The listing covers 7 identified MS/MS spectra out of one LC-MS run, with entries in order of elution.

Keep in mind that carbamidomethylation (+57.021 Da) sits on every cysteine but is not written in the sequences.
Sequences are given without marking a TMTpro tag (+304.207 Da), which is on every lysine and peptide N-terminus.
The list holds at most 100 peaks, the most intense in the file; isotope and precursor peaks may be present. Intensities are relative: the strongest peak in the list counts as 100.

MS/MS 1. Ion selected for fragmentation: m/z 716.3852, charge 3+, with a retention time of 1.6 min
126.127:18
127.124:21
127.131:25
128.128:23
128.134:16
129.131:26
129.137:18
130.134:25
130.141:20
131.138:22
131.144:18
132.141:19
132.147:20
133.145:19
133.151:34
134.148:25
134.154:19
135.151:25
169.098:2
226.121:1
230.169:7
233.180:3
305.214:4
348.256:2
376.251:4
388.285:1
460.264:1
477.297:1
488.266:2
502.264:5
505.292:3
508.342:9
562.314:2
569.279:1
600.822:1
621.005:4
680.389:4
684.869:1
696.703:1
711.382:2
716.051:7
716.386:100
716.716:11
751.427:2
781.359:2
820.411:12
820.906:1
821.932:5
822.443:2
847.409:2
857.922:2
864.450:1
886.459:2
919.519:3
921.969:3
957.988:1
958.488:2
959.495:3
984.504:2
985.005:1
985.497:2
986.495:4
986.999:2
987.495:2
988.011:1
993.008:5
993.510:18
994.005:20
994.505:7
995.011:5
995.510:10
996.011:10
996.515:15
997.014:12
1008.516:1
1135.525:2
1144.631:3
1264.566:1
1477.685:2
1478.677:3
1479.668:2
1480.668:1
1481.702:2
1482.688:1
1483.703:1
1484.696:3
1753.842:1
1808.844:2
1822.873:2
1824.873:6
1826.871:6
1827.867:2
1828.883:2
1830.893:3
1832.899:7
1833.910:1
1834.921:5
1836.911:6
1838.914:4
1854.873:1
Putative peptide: AEGGGGGGRPGAPAAGDGK, firm
Theoretical neutral mass: 2146.1376 Da
Share of listed intensity explained: 72%
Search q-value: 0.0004
Order not shown by the fragments: G4-R9, P10-A12, P13-A14, G16-D17, G18-K19
Peak assignments:
126.127	tag reporter
127.124	tag reporter
127.131	tag reporter
128.128	tag reporter
128.134	tag reporter
129.131	tag reporter
129.137	tag reporter
130.134	tag reporter
130.141	tag reporter
131.138	tag reporter
131.144	tag reporter
132.141	tag reporter
132.147	tag reporter
133.145	tag reporter
133.151	tag reporter
134.148	tag reporter
134.154	tag reporter
135.151	tag reporter
226.121	int PGA
305.214	whole tag
348.256	a1
376.251	b1
460.264	y7^2
477.297	a2
502.264	b9^2
505.292	b2
508.342	y2
562.314	b3
680.389	y4
716.386	precursor^3
716.716	precursor^3+i
751.427	y5
820.411	b17^2
820.906	b17^2+i
821.932	y17^2
886.459	y18^2
919.519	y7
986.495	b9-NH3
987.495	b9-NH3+i
1144.631	y10

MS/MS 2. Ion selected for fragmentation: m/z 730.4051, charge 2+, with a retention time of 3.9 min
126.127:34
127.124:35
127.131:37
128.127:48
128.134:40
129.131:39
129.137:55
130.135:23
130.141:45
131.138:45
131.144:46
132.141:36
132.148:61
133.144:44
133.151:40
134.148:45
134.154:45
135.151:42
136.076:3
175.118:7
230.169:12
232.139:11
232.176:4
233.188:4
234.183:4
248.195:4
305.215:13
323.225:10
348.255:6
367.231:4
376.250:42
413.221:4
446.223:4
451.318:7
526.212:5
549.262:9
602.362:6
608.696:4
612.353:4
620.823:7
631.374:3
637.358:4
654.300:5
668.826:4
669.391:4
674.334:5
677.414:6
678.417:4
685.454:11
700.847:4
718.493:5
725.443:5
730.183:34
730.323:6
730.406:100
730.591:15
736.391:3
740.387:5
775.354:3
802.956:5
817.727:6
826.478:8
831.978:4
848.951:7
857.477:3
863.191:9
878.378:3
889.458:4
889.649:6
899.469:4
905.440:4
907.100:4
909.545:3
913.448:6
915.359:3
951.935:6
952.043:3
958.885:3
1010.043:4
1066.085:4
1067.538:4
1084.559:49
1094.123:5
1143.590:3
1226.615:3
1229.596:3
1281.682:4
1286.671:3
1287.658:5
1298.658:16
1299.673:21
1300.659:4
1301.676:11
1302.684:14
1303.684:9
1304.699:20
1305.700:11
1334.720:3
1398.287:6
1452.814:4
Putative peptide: APVLPESTEGR, firm
Theoretical neutral mass: 1458.8003 Da
Share of listed intensity explained: 70%
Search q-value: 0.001
Order not shown by the fragments: P2-L4, P5-E6, S7-E9
Peak assignments:
126.127	tag reporter
127.124	tag reporter
127.131	tag reporter
128.127	tag reporter
128.134	tag reporter
129.131	tag reporter
129.137	tag reporter
130.135	tag reporter
130.141	tag reporter
131.138	tag reporter
131.144	tag reporter
132.141	tag reporter
132.148	tag reporter
133.144	tag reporter
133.151	tag reporter
134.148	tag reporter
134.154	tag reporter
135.151	tag reporter
175.118	y1
232.139	y2
305.215	whole tag
348.255	a1
376.250	b1
549.262	y5
685.454	b4
730.406	precursor^2
775.354	y7
1067.538	y10-NH3
1084.559	y10

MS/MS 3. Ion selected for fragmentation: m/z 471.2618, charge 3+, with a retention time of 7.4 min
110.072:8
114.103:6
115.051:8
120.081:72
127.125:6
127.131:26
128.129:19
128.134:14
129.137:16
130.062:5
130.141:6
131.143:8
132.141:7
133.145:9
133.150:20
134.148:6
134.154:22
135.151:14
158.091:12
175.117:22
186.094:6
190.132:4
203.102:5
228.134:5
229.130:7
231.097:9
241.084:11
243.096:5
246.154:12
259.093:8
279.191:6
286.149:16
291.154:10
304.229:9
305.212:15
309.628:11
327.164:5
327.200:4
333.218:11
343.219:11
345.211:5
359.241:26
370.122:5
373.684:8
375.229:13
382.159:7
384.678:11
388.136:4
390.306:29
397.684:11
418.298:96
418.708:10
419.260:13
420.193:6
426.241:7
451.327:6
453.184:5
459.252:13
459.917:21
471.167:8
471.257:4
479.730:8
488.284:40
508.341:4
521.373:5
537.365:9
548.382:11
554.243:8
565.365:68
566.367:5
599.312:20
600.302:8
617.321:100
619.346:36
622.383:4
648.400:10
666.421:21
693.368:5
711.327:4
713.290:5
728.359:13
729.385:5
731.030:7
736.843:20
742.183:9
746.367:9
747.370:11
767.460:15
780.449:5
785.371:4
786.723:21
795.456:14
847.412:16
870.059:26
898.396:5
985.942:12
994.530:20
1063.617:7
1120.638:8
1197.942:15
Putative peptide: LFTEEELAR, firm
Theoretical neutral mass: 1410.7679 Da
Share of listed intensity explained: 61%
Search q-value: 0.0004
Order not shown by the fragments: none
Peak assignments:
120.081	imm F
127.125	tag reporter
127.131	tag reporter
128.129	tag reporter
128.134	tag reporter
129.137	tag reporter
130.141	tag reporter
131.143	tag reporter
132.141	tag reporter
133.145	tag reporter
133.150	tag reporter
134.148	tag reporter
134.154	tag reporter
135.151	tag reporter
158.091	y1-NH3
175.117	y1
203.102	int TE-CO
229.130	y2-NH3
231.097	int TE
246.154	y2
259.093	int EE
305.212	whole tag
359.241	y3
370.122	int EEE-H2O
373.684	y6^2
388.136	int EEE
390.306	a1
418.298	b1
488.284	y4
537.365	a2
565.365	b2
566.367	b2+i
599.312	y5-H2O
600.302	y5-NH3
617.321	y5
648.400	b3-H2O
666.421	b3
728.359	y6-H2O
746.367	y6
767.460	a4
795.456	b4
847.412	y7

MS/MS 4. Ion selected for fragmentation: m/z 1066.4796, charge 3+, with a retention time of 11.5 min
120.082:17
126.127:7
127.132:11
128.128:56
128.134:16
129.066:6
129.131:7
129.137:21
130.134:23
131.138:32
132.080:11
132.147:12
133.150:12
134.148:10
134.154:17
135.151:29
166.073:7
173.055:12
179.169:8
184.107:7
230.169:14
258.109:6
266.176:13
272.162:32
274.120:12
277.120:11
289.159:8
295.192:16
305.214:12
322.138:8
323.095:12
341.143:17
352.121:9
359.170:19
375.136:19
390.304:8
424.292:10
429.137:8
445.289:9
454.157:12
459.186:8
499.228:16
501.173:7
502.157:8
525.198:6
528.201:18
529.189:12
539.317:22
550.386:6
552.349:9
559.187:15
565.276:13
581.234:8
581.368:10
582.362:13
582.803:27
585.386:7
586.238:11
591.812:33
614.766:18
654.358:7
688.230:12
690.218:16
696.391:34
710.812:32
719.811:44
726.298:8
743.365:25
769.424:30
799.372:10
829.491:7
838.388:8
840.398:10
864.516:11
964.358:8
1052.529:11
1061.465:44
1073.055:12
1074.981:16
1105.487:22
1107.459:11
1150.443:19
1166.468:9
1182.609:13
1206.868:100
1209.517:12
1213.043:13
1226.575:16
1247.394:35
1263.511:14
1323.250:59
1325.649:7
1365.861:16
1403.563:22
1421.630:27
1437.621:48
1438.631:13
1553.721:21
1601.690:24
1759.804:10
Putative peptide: IYDPVCGTDGNTYPNECVLCFENR, good
Theoretical neutral mass: 3196.4225 Da
Share of listed intensity explained: 29%
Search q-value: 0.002
Order not shown by the fragments: I1-Y2, P4-C6, G7-D9, G10-Y13, P14-V18, L19-C20, F21-E22, N23-R24
Peak assignments:
120.082	imm F
126.127	tag reporter
127.132	tag reporter
128.128	tag reporter
128.134	tag reporter
129.131	tag reporter
129.137	tag reporter
130.134	tag reporter
131.138	tag reporter
132.147	tag reporter
133.150	tag reporter
134.148	tag reporter
134.154	tag reporter
135.151	tag reporter
289.159	y2
305.214	whole tag
390.304	a1
565.276	y4
581.368	b2
696.391	b3
710.812	y11-NH3^2
838.388	y6
1052.529	b6
1209.517	y9-NH3
1325.649	b9
1437.621	y11
1438.631	y11+i

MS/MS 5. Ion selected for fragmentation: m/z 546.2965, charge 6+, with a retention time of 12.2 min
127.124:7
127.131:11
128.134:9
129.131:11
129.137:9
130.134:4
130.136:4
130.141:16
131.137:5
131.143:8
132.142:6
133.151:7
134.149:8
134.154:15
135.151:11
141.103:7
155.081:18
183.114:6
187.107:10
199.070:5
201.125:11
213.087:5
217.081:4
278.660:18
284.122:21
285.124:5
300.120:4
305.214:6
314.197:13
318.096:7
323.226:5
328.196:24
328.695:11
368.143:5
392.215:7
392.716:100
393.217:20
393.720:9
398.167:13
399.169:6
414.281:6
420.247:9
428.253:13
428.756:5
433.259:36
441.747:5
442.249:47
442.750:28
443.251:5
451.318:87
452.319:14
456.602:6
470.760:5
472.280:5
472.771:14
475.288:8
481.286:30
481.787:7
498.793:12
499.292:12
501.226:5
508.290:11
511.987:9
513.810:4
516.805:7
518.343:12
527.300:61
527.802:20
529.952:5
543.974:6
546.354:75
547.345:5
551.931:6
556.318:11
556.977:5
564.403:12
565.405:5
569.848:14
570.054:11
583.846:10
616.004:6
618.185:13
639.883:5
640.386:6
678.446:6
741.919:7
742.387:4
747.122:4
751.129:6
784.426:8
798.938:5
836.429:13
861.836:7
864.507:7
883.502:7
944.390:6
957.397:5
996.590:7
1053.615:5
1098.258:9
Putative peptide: HNVEVLGILSDDVETDTVAPGENLK, firm
Theoretical neutral mass: 3271.7433 Da
Share of listed intensity explained: 69%
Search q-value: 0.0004
Order not shown by the fragments: H1-N2, S10-D12, V13-V18, G21-E22
Peak assignments:
127.124	tag reporter
127.131	tag reporter
128.134	tag reporter
129.131	tag reporter
129.137	tag reporter
130.134	tag reporter
130.136	tag reporter
130.141	tag reporter
131.137	tag reporter
131.143	tag reporter
132.142	tag reporter
133.151	tag reporter
134.149	tag reporter
134.154	tag reporter
135.151	tag reporter
155.081	int PG
183.114	int LS-H2O
199.070	int TD-H2O
201.125	int LS
217.081	int TD
278.660	b2^2
284.122	int PGE
285.124	int PGE+i
305.214	whole tag
328.196	b3^2
328.695	b3^2+i
392.716	b4^2
393.217	b4^2+i
393.720	b4^2+2i
398.167	int PGEN
399.169	int PGEN+i
414.281	a1
442.249	b5^2
442.750	b5^2+i
443.251	b5^2+2i
451.318	y1
452.319	y1+i
472.280	y6-H2O^2
472.771	y6-NH3^2
481.286	y6^2
481.787	y6^2+i
498.793	b6^2
499.292	b6^2+i
508.290	y7-NH3^2
516.805	y7^2
527.300	b7^2
527.802	b7^2+i
556.318	b2
564.403	y2
565.405	y2+i
583.846	b8^2
640.386	b9^2
678.446	y3
784.426	b4
798.938	b12^2
864.507	y5
883.502	b5
996.590	b6
1053.615	b7

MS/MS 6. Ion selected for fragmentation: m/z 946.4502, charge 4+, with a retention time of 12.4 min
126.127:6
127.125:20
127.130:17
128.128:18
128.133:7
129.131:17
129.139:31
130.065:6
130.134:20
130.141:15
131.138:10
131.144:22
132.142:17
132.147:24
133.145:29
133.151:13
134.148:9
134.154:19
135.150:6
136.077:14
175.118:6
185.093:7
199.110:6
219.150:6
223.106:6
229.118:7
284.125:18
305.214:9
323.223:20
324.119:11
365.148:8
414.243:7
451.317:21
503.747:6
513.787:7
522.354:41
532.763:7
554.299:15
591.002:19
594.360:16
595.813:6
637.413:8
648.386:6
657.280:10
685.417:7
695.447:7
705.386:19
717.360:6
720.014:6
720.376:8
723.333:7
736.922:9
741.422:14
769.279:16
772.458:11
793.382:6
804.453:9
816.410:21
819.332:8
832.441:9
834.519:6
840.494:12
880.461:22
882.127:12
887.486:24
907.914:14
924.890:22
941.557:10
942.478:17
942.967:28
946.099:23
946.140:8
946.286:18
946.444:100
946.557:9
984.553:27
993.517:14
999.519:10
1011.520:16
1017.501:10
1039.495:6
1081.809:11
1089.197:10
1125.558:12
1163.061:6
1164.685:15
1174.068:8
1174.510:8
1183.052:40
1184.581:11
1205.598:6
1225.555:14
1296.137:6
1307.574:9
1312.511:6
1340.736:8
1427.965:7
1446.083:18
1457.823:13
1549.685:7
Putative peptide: AAFFVTLDETEEGYRSEDPDTSMDSYAK, good
Theoretical neutral mass: 3781.7802 Da
Share of listed intensity explained: 48%
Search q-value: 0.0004
Order not shown by the fragments: A1-F3, L7-D8, E9-R15, S16-E17, P19-M23
Peak assignments:
126.127	tag reporter
127.125	tag reporter
127.130	tag reporter
128.128	tag reporter
128.133	tag reporter
129.131	tag reporter
129.139	tag reporter
130.134	tag reporter
130.141	tag reporter
131.138	tag reporter
131.144	tag reporter
132.142	tag reporter
132.147	tag reporter
133.145	tag reporter
133.151	tag reporter
134.148	tag reporter
134.154	tag reporter
135.150	tag reporter
136.077	imm Y
305.214	whole tag
451.317	y1
522.354	y2
594.360	b3
685.417	y3
741.422	b4
772.458	y4
840.494	b5
887.486	y5
941.557	b6
946.444	precursor^4
1017.501	b15^2
1125.558	b17^2
1174.068	b18-H2O^2
1183.052	b18^2
1307.574	y20^2
1549.685	b25^2

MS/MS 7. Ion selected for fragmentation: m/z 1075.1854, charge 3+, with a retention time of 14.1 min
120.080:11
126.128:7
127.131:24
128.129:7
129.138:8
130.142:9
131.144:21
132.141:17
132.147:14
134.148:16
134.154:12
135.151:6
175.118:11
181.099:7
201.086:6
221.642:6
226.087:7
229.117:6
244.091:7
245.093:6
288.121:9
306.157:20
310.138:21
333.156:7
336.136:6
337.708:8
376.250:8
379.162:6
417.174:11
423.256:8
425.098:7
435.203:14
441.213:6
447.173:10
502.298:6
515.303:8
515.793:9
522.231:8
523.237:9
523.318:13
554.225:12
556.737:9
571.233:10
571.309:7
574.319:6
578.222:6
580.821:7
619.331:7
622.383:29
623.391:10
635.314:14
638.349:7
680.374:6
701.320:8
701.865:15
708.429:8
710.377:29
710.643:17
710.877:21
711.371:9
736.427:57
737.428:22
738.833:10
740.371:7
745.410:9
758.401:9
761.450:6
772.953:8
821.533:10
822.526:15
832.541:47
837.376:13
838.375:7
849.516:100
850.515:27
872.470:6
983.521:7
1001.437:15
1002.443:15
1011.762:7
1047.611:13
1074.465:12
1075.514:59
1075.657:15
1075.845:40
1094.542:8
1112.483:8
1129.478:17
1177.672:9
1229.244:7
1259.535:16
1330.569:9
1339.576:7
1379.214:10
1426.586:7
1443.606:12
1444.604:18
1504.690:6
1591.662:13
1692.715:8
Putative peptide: AFVNLPTENELTFNAEEYSDISEMR, firm
Theoretical neutral mass: 3222.5352 Da
Share of listed intensity explained: 45%
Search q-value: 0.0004
Order not shown by the fragments: P6-T7, E8-F13, N14-E16, E17-Y18, S19-D20
Peak assignments:
120.080	imm F
126.128	tag reporter
127.131	tag reporter
128.129	tag reporter
129.138	tag reporter
130.142	tag reporter
131.144	tag reporter
132.141	tag reporter
132.147	tag reporter
134.148	tag reporter
134.154	tag reporter
135.151	tag reporter
175.118	y1
306.157	y2
333.156	int FNA
376.250	b1
435.203	y3
522.231	y4
523.318	b2
571.233	int PTENE
622.383	b3
623.391	b3+i
635.314	y5
708.429	a4
736.427	b4
737.428	b4+i
837.376	y7
838.375	y7+i
849.516	b5
850.515	b5+i
1047.611	b7
1129.478	y9
1426.586	y12-NH3
1443.606	y12
1444.604	y12+i

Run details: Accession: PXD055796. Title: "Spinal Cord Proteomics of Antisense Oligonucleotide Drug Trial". The sample analysed here came from Homo sapiens. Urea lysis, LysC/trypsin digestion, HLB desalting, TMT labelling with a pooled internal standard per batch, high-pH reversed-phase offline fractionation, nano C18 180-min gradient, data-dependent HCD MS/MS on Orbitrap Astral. Experimental condition: run type: fraction series; material: spinal cord tissue; extract: high-pH reversed-phase peptide fraction; fraction: 62. Digestion protease: trypsin. Spectra from Orbitrap Astral, fragmentation method HCD.